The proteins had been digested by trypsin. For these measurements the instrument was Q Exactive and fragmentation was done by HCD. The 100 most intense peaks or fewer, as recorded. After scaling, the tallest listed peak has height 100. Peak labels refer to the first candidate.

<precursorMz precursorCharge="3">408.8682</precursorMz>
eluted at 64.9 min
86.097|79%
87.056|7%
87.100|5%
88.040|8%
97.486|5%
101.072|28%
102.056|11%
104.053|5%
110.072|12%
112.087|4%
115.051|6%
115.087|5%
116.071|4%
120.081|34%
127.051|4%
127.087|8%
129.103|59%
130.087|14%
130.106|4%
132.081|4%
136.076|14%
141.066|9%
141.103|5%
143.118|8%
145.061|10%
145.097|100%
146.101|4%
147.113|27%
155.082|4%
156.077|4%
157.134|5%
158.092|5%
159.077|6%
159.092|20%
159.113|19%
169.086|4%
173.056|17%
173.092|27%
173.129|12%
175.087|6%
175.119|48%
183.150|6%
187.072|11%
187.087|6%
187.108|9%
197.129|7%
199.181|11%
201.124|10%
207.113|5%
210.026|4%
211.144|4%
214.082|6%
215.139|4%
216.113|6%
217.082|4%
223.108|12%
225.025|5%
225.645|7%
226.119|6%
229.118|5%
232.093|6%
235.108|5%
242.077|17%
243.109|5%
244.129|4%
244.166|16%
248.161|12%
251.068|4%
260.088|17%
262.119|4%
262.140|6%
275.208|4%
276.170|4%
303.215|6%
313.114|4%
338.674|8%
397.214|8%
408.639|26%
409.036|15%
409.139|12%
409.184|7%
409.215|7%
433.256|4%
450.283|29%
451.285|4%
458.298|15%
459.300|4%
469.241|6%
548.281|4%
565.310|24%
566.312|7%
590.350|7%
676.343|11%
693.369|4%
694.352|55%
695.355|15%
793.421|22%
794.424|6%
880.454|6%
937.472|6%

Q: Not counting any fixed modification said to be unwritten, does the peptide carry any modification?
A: No.

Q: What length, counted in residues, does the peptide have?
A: 11 residues.

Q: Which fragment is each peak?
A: 175.119 -> y1 +R, 303.215 -> y2 +K, 450.283 -> y3 +F, 225.645 -> y3^2+, 565.310 -> y4 +D, 694.352 -> y5 +E, 793.421 -> y6 +V, 397.214 -> y6^2+, 880.454 -> y7 +S, 937.472 -> y8 +G, 469.241 -> y8^2+, 173.092 -> b2 +TA, 158.092 -> y1-NH3, 433.256 -> y3-NH3, 548.281 -> y4-NH3, 676.343 -> y5-H2O, 338.674 -> y5-H2O^2+, 155.082 -> b2-H2O, 145.097 -> a2, 226.119 -> int GSV-H2O, 242.077 -> int DGS-H2O, 244.129 -> int GSV, 260.088 -> int DGS, 88.040 -> D immonium, 102.056 -> E immonium, 112.087 -> R-NH3 immonium, 120.081 -> F immonium, 146.101 -> a2 iso1, 451.285 -> y3 iso1, 566.312 -> y4 iso1, 695.355 -> y5 iso1, 794.424 -> y6 iso1

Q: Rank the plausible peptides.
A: TADGSVEDFKR (confidence 0.99)